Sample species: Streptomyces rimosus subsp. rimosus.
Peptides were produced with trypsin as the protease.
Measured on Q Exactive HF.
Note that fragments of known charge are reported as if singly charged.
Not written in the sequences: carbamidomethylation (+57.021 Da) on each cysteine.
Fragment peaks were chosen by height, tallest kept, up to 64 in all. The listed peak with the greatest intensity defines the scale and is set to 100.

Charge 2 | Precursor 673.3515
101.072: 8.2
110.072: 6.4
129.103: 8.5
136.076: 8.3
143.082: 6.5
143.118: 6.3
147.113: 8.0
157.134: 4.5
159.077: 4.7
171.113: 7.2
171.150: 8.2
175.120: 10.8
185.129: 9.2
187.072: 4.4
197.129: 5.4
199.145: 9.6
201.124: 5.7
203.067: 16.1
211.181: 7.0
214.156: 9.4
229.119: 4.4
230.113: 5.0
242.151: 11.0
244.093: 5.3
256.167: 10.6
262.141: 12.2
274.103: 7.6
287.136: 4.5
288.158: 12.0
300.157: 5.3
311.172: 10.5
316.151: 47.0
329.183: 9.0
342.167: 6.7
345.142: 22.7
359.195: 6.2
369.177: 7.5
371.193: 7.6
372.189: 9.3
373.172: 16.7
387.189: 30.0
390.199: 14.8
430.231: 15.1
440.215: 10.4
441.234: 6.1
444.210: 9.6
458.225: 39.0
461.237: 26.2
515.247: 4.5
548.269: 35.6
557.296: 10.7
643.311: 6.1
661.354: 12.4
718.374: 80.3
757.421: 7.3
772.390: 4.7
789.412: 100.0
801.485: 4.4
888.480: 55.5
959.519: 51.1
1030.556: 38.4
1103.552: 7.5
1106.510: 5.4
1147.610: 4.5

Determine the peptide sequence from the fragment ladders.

From precursor m/z 673.3515 and charge 2+, the neutral mass comes to 1344.688 Da.

y series read C-terminus first; origin at water plus a proton (19.018):
y1 147.113: +128.095 = K
y2 262.141: +115.028 = D
y3 390.199: +128.058 = Q
y4 461.237: +71.038 = A
y5 548.269: +87.032 = S
y6 661.354: +113.085 = L/I
y7 718.374: +57.020 = G
y8 789.412: +71.038 = A
y9 888.480: +99.068 = V
y10 959.519: +71.039 = A
y11 1030.556: +71.037 = A
Remaining mass between the last y ion and MH+: 315.14 = a gap that could be E + W

b series, N-terminal end first, starting from the mass of a proton (1.007):
b2 203.067: +202.060 = a gap that could be A + M, or D + S
b3 316.151: +113.084 = L/I
b4 387.189: +71.038 = A
b5 458.225: +71.036 = A
b6 557.296: +99.071 = V

Putting the steps together: [202.060 Da]LAAVAGLSAQDK. This is not a full sequence. Each L may be isoleucine.

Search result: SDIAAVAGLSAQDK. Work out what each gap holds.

The gap of 202.060 is SD, calculated 202.059.
The whole peptide comes to 1344.689 Da, against 1344.688 measured.

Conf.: 0.99
Peak assignments: immonium Q (101.072) | y1-18 (129.103) | AA internal (143.082) | AV-28 internal (143.118) | y1 (147.113) | IA-28 internal (157.134) | SA internal (159.077) | AV internal (171.113) | IA internal (185.129) | LS internal (201.124) | b2 (203.067) | DI internal (229.119) | AAV internal (242.151) | QD internal (244.093) | IAA internal (256.167) | y2 (262.141) | SAQ internal (287.136) | a3 (288.158) | DIA internal (300.157) | b3 (316.151) | AGLS internal (329.183) | a4 (359.195) | b4-18 (369.177) | DIAA internal (371.193) | y3-18 (372.189) | y3-17 (373.172) | b4 (387.189) | y3 (390.199) | a5 (430.231) | b5-18 (440.215) | y4-17 (444.210) | b5 (458.225) | y4 (461.237) | y5 (548.269) | b6 (557.296) | y6 (661.354) | y7 (718.374) | y8-17 (772.390) | y8 (789.412) | y9 (888.480) | y10 (959.519) | y11 (1030.556)